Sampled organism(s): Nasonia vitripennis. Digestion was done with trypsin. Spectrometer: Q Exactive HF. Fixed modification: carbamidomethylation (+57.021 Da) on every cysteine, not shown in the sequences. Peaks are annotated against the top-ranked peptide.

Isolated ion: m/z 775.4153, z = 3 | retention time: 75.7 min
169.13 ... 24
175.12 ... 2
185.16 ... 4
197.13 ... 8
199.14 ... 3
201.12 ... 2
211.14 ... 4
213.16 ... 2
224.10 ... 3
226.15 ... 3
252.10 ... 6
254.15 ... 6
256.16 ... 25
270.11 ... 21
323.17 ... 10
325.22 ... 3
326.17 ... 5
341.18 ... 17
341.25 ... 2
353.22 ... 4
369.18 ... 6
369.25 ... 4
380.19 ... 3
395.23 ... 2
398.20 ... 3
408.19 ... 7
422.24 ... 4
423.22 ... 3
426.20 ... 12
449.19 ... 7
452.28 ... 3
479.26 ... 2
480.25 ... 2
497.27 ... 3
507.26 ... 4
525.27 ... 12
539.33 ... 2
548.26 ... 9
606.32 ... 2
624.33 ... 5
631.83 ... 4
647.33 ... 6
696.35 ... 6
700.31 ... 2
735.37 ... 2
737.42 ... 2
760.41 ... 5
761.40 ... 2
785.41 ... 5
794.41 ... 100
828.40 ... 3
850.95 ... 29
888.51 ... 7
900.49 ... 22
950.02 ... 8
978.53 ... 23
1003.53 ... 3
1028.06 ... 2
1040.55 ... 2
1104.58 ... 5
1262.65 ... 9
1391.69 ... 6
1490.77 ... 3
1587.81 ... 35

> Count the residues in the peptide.
23 amino acid residues.

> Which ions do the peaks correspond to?
175.12 -> y1 +R; 449.19 -> y4 +GCG; 548.26 -> y5 +V; 647.33 -> y6 +V; 760.41 -> y7 +L; 888.51 -> y8 +K; 1003.53 -> y9 +D; 1104.58 -> y10 +T; 1262.65 -> y12 +GT; 631.83 -> y12^2; 1391.69 -> y13 +E; 696.35 -> y13^2; 1587.81 -> y15 +PV; 794.41 -> y15^2; 850.95 -> y16^2 +I; 900.49 -> y17^2 +V; 950.02 -> y18^2 +V; 978.53 -> y19^2 +G; 1028.06 -> y20^2 +V; 270.11 -> b3 +DGP; 369.18 -> b4 +V; 426.20 -> b5 +G; 525.27 -> b6 +V; 624.33 -> b7 +V; 737.42 -> b8 +I; 785.41 -> y15-H2O^2; 252.10 -> b3-H2O; 408.19 -> b5-H2O; 507.26 -> b6-H2O; 606.32 -> b7-H2O; 341.18 -> a4; 398.20 -> a5; 497.27 -> a6; 169.13 -> internal PV-CO; 185.16 -> internal VI-CO; 197.13 -> internal PV; 199.14 -> internal VV; 211.14 -> internal IP; 213.16 -> internal VI; 254.15 -> internal GPV; 256.16 -> internal VGV; 326.17 -> internal PVE; 341.25 -> internal KLV; 353.22 -> internal PVGV; 369.25 -> internal GVVI; 452.28 -> internal PVGVV

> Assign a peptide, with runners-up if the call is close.
DGPVGVVIPVEGTTDKLVVGCGR
Certainty: 99%

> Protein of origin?
Regucalcin (100113493, A0A7M7R298), residues 54 to 76.